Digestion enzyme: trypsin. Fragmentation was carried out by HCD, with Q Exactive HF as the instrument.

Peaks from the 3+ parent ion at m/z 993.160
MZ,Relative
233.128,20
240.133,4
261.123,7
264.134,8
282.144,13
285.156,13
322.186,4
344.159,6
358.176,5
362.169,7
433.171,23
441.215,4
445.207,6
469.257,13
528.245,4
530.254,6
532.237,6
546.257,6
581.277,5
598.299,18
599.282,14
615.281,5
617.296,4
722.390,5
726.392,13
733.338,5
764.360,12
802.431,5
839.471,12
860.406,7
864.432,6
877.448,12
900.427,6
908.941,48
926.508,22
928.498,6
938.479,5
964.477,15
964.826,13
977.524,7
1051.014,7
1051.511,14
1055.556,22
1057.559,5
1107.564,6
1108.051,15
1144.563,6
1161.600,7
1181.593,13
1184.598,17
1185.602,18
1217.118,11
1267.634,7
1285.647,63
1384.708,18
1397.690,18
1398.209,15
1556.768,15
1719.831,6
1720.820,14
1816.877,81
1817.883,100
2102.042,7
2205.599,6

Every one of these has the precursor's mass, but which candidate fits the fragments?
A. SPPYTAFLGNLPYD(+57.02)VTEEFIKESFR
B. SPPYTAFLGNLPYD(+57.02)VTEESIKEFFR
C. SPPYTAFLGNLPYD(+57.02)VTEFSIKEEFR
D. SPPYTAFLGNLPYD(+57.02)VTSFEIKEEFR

Choose B, SPPYTAFLGNLPYD(+57.02)VTEESIKEFFR. Matched b and y fragment ions: 20 for A, 24 for B, 19 for C and 18 for D.

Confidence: very likely
Peak identities:
1817.883  y14+i
1816.877  y14
1285.647  y10
908.941  y14^2
433.171  internal PYD(+57.02)
1055.556  y8
926.508  y7
233.128  internal PY-CO
1384.708  y11
598.299  y4
1185.602  y9+i
1184.598  y9
1556.768  y12
1051.511  y17^2+i
599.282  b6-H2O
469.257  y3
726.392  y5
282.144  b3
1181.593  b21-H2O^2
285.156  internal LGN
877.448  b8
764.360  b7
839.471  y6
264.134  b3-H2O
1267.634  y10-H2O
1161.600  b11
362.169  internal PYT
261.123  internal PY
860.406  y13^2
1051.014  y17^2
1719.831  y13
445.207  b4
532.237  internal PYD(+57.02)V
900.427  y14-NH3^2
546.257  b5
1144.563  b11-NH3
344.159  internal PYT-H2O
1107.564  y18^2
358.176  internal PPY
581.277  y4-NH3
617.296  b6
528.245  b5-H2O
322.186  y2